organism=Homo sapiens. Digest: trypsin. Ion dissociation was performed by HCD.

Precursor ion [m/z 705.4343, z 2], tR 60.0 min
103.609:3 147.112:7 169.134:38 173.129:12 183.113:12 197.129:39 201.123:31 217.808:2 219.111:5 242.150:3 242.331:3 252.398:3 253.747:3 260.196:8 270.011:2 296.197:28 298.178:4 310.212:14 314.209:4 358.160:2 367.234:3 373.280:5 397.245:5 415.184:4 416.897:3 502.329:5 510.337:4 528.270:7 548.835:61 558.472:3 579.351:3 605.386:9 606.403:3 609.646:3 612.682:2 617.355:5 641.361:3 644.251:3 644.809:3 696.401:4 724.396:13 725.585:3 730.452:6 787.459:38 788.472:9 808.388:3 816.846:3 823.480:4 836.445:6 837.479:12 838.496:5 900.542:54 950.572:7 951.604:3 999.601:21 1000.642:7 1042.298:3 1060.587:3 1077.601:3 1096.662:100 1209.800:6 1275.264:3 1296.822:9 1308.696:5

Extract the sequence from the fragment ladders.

Charge 2+ and m/z 705.4343 put the neutral mass of the precursor at 1408.854 Da.

From the C-terminus, the y series, with water plus one proton (19.018) as its origin:
y1 147.112: +128.094 = K
y2 260.196: +113.084 = L/I
y3 373.280: +113.084 = L/I
y4 502.329: +129.049 = E
y5 617.355: +115.026 = D
y7 787.459: +170.104 = tentatively A + V, or G + L/I, order unknown
y8 900.542: +113.083 = L/I
y9 999.601: +99.059 = V
y10 1096.662: +97.061 = P
Delta (MH+ - last y): 313.20 = a gap, left open

b ions: N-terminus first, starting mass one proton (1.007):
b2 201.123: +200.116 = tentatively L/I + S, or T + V, order unknown
b3 314.209: +113.086 = L/I
b5 510.337: +196.128 = tentatively P + V, order unknown

Combined: {200.116}LPVL{170.104}DELLK. These steps give only the mass of each gap. Mass does not tell L from I, so L stands for either.

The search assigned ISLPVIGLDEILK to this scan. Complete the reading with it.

The gap of 200.116 is IS, calculated 200.116.
The gap of 170.104 is GL, calculated 170.106.
The whole peptide comes to 1408.854 Da, against 1408.854 measured.

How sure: almost certain, 99%
Peak labels:
147.112  y1
169.134  internal-PV-CO
173.129  a2
183.113  b2-H2O
197.129  internal-PV
201.123  b2
260.196  y2
296.197  b3-H2O
298.178  internal-SLP
310.212  internal-LPV
314.209  b3
358.160  internal-LDE
367.234  internal-PVIG
373.280  y3
397.245  internal-SLPV
415.184  internal-GLDE
502.329  y4
510.337  b5
548.835  y10 2+
605.386  y11 2+
617.355  y5
787.459  y7
900.542  y8
999.601  y9
1096.662  y10